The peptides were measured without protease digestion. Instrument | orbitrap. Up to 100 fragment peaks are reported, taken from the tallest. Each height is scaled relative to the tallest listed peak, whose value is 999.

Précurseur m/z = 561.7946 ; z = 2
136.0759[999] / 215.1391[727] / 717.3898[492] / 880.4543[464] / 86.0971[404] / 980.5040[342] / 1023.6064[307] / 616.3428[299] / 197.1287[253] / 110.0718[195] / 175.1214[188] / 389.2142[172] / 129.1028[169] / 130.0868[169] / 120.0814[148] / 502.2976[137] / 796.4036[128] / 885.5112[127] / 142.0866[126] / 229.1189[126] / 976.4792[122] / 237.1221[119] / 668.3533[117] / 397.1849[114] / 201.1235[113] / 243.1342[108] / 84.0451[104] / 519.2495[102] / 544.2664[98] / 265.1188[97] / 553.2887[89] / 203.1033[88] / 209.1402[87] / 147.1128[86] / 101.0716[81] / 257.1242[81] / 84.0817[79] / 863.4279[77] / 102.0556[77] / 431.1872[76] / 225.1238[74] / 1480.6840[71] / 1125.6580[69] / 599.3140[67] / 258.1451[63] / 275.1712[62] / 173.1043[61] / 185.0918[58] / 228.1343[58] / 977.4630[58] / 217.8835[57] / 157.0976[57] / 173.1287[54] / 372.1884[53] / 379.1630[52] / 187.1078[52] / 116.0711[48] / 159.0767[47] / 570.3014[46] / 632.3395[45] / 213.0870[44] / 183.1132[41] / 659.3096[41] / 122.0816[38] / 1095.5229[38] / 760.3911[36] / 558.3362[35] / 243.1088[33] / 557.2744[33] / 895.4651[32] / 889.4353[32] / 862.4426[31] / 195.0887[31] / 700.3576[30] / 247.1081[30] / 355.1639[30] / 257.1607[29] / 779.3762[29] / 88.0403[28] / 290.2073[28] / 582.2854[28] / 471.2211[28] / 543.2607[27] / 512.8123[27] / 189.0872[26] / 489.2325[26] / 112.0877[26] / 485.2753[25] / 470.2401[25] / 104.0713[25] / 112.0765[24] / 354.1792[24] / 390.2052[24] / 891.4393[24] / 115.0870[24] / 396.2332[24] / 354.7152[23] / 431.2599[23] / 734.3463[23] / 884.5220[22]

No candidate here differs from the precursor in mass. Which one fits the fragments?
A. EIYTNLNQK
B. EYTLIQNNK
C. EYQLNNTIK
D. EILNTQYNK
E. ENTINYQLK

Choice A, EIYTNLNQK. In terms of matched b and y ions, the counts are 9 for A, 4 for B, 2 for C, 5 for D and 2 for E.

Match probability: 0.99
Peak annotations:
  84.0451 imm(E-H2O)
  84.0817 imm(K-NH3)
  86.0971 imm(L/I)
  101.0716 imm(Q)
  102.0556 a1
  129.1028 y1-H2O
  130.0868 y1-NH3
  136.0759 imm(Y)
  147.1128 y1
  215.1391 a2
  225.1238 b2-H2O
  228.1343 int. NL
  237.1221 int. YT-CO
  243.1088 int. NQ
  243.1342 b2
  247.1081 int. YT-H2O
  257.1607 y2-H2O
  258.1451 y2-NH3
  265.1188 int. YT
  275.1712 y2
  372.1884 y3-NH3
  379.1630 int. YTN
  389.2142 y3
  470.2401 int. NLNQ
  485.2753 y4-NH3
  489.2325 b4-H2O
  502.2976 y4
  599.3140 y5-NH3
  616.3428 y5
  700.3576 y6-NH3
  717.3898 y6
  862.4426 y7-H2O
  863.4279 y7-NH3
  880.4543 y7
  976.4792 b8